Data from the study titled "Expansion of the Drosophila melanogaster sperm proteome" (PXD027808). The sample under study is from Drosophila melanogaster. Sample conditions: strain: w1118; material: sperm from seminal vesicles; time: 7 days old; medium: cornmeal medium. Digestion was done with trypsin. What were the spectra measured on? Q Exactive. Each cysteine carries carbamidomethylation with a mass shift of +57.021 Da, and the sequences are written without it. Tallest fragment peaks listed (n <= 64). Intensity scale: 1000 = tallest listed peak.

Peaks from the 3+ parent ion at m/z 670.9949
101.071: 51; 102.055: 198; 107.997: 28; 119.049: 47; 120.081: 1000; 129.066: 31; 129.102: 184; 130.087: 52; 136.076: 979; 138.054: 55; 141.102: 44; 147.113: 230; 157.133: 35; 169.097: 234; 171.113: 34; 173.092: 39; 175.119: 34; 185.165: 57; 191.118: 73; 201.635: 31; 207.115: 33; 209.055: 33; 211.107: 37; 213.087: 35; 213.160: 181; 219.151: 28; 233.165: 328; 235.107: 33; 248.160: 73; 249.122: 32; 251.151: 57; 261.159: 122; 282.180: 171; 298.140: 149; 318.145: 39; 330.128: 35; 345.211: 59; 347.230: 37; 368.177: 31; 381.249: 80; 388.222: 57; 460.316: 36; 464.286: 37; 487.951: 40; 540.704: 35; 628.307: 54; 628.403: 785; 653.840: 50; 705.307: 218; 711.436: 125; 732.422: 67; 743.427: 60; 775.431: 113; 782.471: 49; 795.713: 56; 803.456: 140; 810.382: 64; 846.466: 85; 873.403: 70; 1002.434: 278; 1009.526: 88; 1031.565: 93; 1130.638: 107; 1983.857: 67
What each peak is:
147.11 y_1 +K
248.16 y_2 +T
347.23 y_3 +V
460.32 y_4 +L
628.40 y_6 +PA
775.43 y_7 +M[Oxidation]
388.22 y_7 2+
846.47 y_8 +A
1009.53 y_9 +Y
653.84 y_12 2+ +PAE
261.16 b_2 +FL
705.31 b_6
873.40 b_8 +PA
1002.43 b_9 +E
129.10 y_1-H2O
130.09 y_1-NH3
711.44 y_7-CH4SO
782.47 y_8-CH4SO
233.17 a_2
141.10 int. PA-CO
169.10 int. PA
185.17 int. LV-CO
207.12 int. YA-CO
213.09 int. DP
213.16 int. LV
235.11 int. YA
282.18 int. PAL
298.14 int. PAE
330.13 int. DDV
381.25 int. PALV
102.06 imm. E
120.08 imm. F
136.08 imm. Y
First choice: FLDDVDPAEYAM[Oxidation]PALVTK
Confidence in the match: 99%
Elemental formula: C91H139N19O30S
Precursor mass error: -1.4 ppm
Intensity explained: 80%
Cleavages seen: 11 of 17
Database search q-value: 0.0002
Protein: GH12158p (anon-WO0140519.42, Q9VFT7)
Observed mass: 2009.963 Da
Stretches of unproven order: F1-L2, D3-D6, P7-A8, P13-A14